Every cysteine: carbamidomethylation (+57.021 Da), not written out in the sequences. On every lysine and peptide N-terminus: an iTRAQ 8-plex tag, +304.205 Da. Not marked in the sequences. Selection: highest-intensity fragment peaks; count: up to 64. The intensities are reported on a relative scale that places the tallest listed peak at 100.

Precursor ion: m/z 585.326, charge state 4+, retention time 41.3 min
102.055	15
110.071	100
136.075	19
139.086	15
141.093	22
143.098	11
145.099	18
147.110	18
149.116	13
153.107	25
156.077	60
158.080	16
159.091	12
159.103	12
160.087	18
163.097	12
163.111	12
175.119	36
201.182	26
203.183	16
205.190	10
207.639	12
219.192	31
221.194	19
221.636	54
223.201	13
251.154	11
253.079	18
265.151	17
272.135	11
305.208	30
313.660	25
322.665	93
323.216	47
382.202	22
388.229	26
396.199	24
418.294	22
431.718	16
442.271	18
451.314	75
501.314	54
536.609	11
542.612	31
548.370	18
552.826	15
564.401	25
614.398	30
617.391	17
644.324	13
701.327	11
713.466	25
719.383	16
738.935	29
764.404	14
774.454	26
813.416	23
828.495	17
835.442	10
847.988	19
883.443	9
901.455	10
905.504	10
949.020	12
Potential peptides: not identified
Measured neutral mass: 2337.275 Da

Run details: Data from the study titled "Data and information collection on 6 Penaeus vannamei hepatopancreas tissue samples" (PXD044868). The sample is from Penaeus vannamei. Sample details: material: hepatopancreas; treatment: white spot syndrome virus infection; time: 12 h post infection. The digestion used trypsin. Instrument | Q Exactive HF.